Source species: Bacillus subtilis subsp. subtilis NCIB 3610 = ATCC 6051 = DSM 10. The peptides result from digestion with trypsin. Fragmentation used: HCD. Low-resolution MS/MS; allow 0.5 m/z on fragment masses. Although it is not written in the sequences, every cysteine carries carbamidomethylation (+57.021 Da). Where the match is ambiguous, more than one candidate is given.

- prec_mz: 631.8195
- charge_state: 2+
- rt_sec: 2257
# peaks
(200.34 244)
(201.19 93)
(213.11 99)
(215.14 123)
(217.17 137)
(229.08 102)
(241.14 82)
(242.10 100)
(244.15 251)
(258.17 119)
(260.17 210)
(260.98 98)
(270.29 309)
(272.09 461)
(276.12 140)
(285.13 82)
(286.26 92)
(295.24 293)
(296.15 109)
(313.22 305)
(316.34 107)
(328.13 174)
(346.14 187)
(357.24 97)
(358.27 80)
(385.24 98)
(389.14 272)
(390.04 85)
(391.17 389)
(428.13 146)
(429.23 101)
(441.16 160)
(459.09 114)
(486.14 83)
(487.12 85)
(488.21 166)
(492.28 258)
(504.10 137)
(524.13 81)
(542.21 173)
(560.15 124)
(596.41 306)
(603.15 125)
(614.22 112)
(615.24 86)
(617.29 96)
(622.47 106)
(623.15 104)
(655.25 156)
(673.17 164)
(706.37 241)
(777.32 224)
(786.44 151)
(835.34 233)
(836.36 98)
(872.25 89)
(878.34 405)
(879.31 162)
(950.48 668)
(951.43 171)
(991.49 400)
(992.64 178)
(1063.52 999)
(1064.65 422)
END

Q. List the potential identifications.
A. DGVLTCEVLEK 99%

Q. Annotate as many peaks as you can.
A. 244.15: a3 | 272.09: b3 | 276.12: y2 | 357.24: a4 | 385.24: b4 | 389.14: y3 | 390.04: y3 isotope | 486.14: b5 | 488.21: y4 | 617.29: y5 | 777.32: y6 | 878.34: y7 | 879.31: y7 isotope | 991.49: y8 | 992.64: y8 isotope

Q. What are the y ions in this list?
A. y2, y3, y4, y5, y6, y7 and y8.

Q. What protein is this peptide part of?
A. Exodeoxyribonuclease 7 large subunit (xseA, P54521), residues 433 to 443.

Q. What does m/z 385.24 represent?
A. At m/z 385.24 the ion is b4, which denotes the first 4 residues (DGVL), charge 1+.